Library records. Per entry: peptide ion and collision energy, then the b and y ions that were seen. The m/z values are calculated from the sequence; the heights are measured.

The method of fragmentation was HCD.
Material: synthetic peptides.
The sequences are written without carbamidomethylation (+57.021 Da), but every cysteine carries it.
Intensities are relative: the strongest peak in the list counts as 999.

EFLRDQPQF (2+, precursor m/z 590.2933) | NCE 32
166.086 = 190 y1
277.118 = 140 b2
294.145 = 40 y2
391.198 = 220 y3
395.198 = 30 b6 2+
395.696 = 20 y6 2+
443.725 = 50 b7 2+
452.238 = 50 y7 2+
546.303 = 30 b4
661.330 = 190 b5
789.389 = 999 b6
790.384 = 320 y6
886.442 = 90 b7
903.468 = 190 y7
1014.500 = 170 b8

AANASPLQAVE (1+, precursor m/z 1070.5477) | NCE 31
247.129 = 110 y2
328.162 = 140 b4
415.194 = 290 b5
446.225 = 210 y4
512.246 = 130 b6
625.330 = 260 b7
656.361 = 999 y6
753.389 = 230 b8
824.426 = 280 b9

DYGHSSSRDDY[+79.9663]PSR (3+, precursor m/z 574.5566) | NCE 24
175.119 = 24 y1
279.098 = 131 b2
336.119 = 24 b3
359.204 = 48 y3
445.691 = 59 b8 2+
473.178 = 214 b4
494.698 = 12 y7 2+
503.205 = 71 b9 2+
538.214 = 59 y8 2+
560.210 = 83 b5
560.718 = 226 b10 2+
581.730 = 238 y9 2+
602.233 = 155 y4
625.246 = 881 y10 2+
682.233 = 59 b11 2+
693.775 = 262 y11 2+
717.260 = 59 y5
722.286 = 999 y12 2+
832.287 = 24 y6

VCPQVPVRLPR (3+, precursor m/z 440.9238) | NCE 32
175.119 = 20 y1
260.106 = 50 b2
369.243 = 40 y6 2+
418.777 = 40 y7 2+
482.806 = 70 y8 2+
531.333 = 999 y9 2+
611.348 = 80 y10 2+
737.478 = 30 y6

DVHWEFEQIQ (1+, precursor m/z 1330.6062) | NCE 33
147.076 = 50 y1
260.160 = 20 y2
352.162 = 999 b3
538.241 = 320 b4
667.283 = 509 b5
814.352 = 210 b6
943.394 = 240 b7
979.452 = 10 y7
1071.453 = 220 b8
1116.511 = 30 y8
1184.537 = 60 b9

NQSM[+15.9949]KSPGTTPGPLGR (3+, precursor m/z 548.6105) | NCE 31
175.119 = 20 y1
221.642 = 50 y4 2+
232.140 = 20 y2
243.109 = 130 b2
298.679 = 430 y6 2+
330.141 = 20 b3
345.224 = 10 y3
349.203 = 50 y7 2+
442.277 = 140 y4
474.216 = 20 b9 2+
476.764 = 30 y10 2+
477.176 = 20 b4
499.299 = 230 y5
584.328 = 20 y12 2+
596.352 = 999 y6
605.271 = 10 b5
692.303 = 50 b6
697.399 = 60 y7
701.361 = 60 y14 2+
798.447 = 20 y8
846.377 = 20 b8
855.468 = 30 y9
947.425 = 20 b9
952.521 = 80 y10
1039.553 = 30 y11
1048.473 = 20 b10

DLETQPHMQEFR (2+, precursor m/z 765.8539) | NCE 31
175.119 = 70 y1
229.118 = 330 b2
322.187 = 140 y2
358.161 = 180 b3
424.198 = 70 y6 2+
451.230 = 30 y3
459.209 = 90 b4
472.724 = 170 y7 2+
579.289 = 100 y4
587.267 = 60 b5
651.798 = 30 y10 2+
708.340 = 20 y11 2+
710.329 = 150 y5
821.379 = 20 b7
847.388 = 110 y6
944.441 = 999 y7
952.419 = 10 b8
1072.499 = 90 y8
1080.478 = 10 b9
1173.547 = 120 y9
1209.521 = 20 b10
1302.590 = 50 y10

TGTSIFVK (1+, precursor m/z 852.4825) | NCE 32
147.113 = 240 y1
159.076 = 40 b2
246.181 = 160 y2
260.124 = 110 b3
347.156 = 210 b4
393.250 = 999 y3
460.240 = 200 b5
506.334 = 110 y4
593.366 = 70 y5
607.309 = 150 b6
706.377 = 60 b7

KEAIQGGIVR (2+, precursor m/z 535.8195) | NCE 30
175.119 = 170 y1
258.145 = 160 b2
274.187 = 40 y2
314.177 = 20 b6 2+
315.190 = 10 y6 2+
329.182 = 140 b3
371.732 = 20 y7 2+
387.271 = 10 y3
442.266 = 150 b4
444.293 = 60 y4
471.772 = 10 y9 2+
501.314 = 509 y5
570.325 = 60 b5
627.346 = 20 b6
629.373 = 789 y6
684.367 = 10 b7
742.457 = 350 y7
797.452 = 40 b8
813.494 = 999 y8
896.520 = 50 b9
942.537 = 749 y9

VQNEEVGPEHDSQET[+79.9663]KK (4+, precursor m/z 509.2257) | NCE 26
147.113 = 40 y1
228.134 = 260 b2
275.208 = 20 y2
342.177 = 60 b3
426.850 = 70 y10 3+
445.857 = 160 y11 3+
471.220 = 210 b4
478.880 = 100 y12 3+
526.724 = 60 y8 2+
600.262 = 460 b5
639.772 = 300 y10 2+
645.609 = 50 y16 3+
668.282 = 999 y11 2+
699.331 = 30 b6
717.817 = 340 y12 2+
782.338 = 110 y13 2+
800.355 = 30 y6

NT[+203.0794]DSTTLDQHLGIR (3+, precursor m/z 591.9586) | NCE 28
175.119 = 390 y1
288.203 = 60 y2
345.224 = 769 y3
458.309 = 509 y4
476.272 = 60 y8 2+
526.796 = 140 y9 2+
577.320 = 190 y10 2+
595.367 = 410 y5
620.836 = 509 y11 2+
678.349 = 789 y12 2+
715.326 = 70 b11 2+
723.426 = 639 y6
838.453 = 999 y7
951.537 = 569 y8
1052.585 = 689 y9
1153.632 = 370 y10
1240.664 = 350 y11
1355.691 = 370 y12

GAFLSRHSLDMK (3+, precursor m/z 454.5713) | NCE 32
129.066 = 190 b2
147.113 = 559 y1
276.134 = 160 b3
278.153 = 999 y2
385.209 = 40 b7 2+
393.180 = 90 y3
428.725 = 70 b8 2+
443.732 = 20 y7 2+
485.267 = 20 b9 2+
487.248 = 350 y8 2+
506.264 = 50 y4
542.780 = 200 b10 2+
543.790 = 490 y9 2+
593.296 = 60 y5
617.324 = 390 y10 2+
632.352 = 40 b6
652.843 = 10 y11 2+
730.355 = 30 y6
769.410 = 10 b7
973.488 = 40 y8

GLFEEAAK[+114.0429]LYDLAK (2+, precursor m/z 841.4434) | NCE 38
147.113 = 450 y1
171.113 = 340 b2
218.150 = 589 y2
318.181 = 440 b3
331.234 = 440 y3
446.261 = 649 y4
447.224 = 90 b4
482.777 = 50 y7 2+
553.814 = 40 y9 2+
609.324 = 959 y5
647.304 = 70 b6
718.341 = 100 b7
722.408 = 999 y6
756.391 = 50 y12 2+
960.479 = 120 b8
964.546 = 480 y7
1035.583 = 599 y8
1106.620 = 579 y9
1235.663 = 380 y10
1364.706 = 200 y11
1511.774 = 40 y12

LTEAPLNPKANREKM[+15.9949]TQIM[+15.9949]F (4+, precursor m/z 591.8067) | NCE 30
166.086 = 424 y1
215.139 = 696 b2
313.122 = 454 y2
344.182 = 50 b3
415.219 = 40 b4
426.206 = 61 y3
542.609 = 30 y13 3+
570.638 = 20 b15 3+
575.317 = 30 b11 2+
580.624 = 50 y14 3+
604.321 = 30 b16 3+
618.318 = 30 y15 3+
647.007 = 40 b17 3+
650.669 = 999 y16 3+
674.348 = 565 y17 3+
700.837 = 30 y11 2+
717.363 = 333 y18 3+
733.714 = 40 b19 3+
751.045 = 313 y19 3+
764.884 = 20 y12 2+
813.411 = 303 y13 2+
855.454 = 81 b15 2+
870.432 = 141 y14 2+
905.978 = 20 b16 2+
926.974 = 81 y15 2+
970.007 = 61 b17 2+
975.500 = 353 y16 2+
1011.019 = 131 y17 2+